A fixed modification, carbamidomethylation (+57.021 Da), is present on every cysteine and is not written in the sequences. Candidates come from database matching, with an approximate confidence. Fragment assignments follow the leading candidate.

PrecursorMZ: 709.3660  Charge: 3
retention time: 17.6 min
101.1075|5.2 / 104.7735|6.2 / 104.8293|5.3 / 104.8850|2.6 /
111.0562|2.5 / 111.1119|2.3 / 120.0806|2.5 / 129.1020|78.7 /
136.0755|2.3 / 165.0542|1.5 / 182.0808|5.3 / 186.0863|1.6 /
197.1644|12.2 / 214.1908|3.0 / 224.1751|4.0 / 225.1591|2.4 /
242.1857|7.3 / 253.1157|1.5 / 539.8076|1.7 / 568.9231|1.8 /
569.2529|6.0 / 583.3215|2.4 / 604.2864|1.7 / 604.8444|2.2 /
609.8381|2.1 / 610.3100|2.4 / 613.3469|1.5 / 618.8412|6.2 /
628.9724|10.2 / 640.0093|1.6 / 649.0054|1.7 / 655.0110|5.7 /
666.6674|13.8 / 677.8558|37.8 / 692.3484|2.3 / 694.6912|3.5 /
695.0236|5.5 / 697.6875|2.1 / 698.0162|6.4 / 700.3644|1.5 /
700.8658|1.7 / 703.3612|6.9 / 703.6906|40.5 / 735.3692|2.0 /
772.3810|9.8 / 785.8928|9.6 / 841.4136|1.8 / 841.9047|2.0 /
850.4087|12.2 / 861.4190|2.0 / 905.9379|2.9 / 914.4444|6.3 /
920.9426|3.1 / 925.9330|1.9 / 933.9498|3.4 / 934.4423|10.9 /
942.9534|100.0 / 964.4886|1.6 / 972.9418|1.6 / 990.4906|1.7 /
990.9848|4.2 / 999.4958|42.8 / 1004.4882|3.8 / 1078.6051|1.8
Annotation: 101.1075 is a1, 136.0755 is imm Y, 182.0808 is y1, 186.0863 is internal GQ, 214.1908 is a2, 224.1751 is b2-H2O, 225.1591 is b2-NH3, 242.1857 is b2, 628.9724 is y16³⁺, 666.6674 is y17³⁺, 677.8558 is y11²⁺, 703.3612 is precursor-H2O³⁺, 703.6906 is precursor-NH3³⁺, 735.3692 is y12²⁺, 772.3810 is b7, 785.8928 is y13²⁺, 841.4136 is y14-H2O²⁺, 841.9047 is y14-NH3²⁺, 850.4087 is y14²⁺, 905.9379 is y15-NH3²⁺, 914.4444 is y15²⁺, 933.9498 is y16-H2O²⁺, 934.4423 is y16-NH3²⁺, 942.9534 is y16²⁺, 964.4886 is b17-NH3²⁺, 990.4906 is y17-H2O²⁺, 990.9848 is y17-NH3²⁺, 999.4958 is y17²⁺
Interpretation: KIGQETDKTTTRNRESVY (probable)
Error: -0.1 ppm | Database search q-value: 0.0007 | Taxon: Homo sapiens

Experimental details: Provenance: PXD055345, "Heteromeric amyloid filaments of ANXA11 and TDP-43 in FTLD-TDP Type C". Species of origin: Homo sapiens. Recorded for this sample: material: prefrontal cortex, sarkosyl-insoluble filament extract; clinical group: FTLD-TDP type C; extract: sarkosyl-insoluble, chymotrypsin digest; fraction: 1. Protein digestion was performed with chymotrypsin. Instrument and fragmentation method: Q Exactive Plus, HCD.